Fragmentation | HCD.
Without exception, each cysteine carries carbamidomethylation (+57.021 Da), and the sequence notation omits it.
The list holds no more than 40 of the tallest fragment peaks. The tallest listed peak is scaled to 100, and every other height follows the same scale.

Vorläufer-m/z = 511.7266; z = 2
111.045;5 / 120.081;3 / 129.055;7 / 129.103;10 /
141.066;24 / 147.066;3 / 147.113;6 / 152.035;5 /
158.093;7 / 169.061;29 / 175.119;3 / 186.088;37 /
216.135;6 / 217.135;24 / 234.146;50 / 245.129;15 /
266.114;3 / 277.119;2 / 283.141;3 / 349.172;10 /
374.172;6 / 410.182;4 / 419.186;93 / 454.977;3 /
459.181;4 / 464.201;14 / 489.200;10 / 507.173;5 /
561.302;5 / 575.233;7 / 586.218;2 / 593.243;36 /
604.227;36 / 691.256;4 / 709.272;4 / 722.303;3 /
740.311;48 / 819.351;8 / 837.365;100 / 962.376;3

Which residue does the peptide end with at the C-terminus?
K, that is, lysine.

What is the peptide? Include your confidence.
ANPFEDDSK
Estimated probability: 99%

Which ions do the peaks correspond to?
| m/z | ion |
|---|---|
| 120.081 | immonium F |
| 129.103 | y1-H2O |
| 147.113 | y1 |
| 158.093 | a2 |
| 169.061 | b2-NH3 |
| 186.088 | b2 |
| 216.135 | y2-H2O |
| 217.135 | internal PF-CO |
| 234.146 | y2 |
| 245.129 | internal PF |
| 266.114 | b3-NH3 |
| 277.119 | internal FE |
| 283.141 | b3 |
| 349.172 | y3 |
| 374.172 | internal PFE |
| 410.182 | y7-H2O 2+ |
| 419.186 | y7 2+ |
| 464.201 | y4 |
| 489.200 | internal PFED |
| 507.173 | internal FEDD |
| 575.233 | y5-H2O |
| 593.243 | y5 |
| 604.227 | internal PFEDD |
| 691.256 | internal PFEDDS |
| 722.303 | y6-H2O |
| 740.311 | y6 |
| 819.351 | y7-H2O |
| 837.365 | y7 |

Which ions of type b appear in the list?
b2 and b3.

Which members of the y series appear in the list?
y1, y2, y3, y4, y5, y6 and y7.

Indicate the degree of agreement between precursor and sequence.
A theoretical m/z of 511.7249 puts the error at +3.3 ppm.

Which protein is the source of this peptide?
Protein kinase C and casein kinase substrate in neurons protein 1 (PACSIN1, Q9BY11), residues 378 to 386.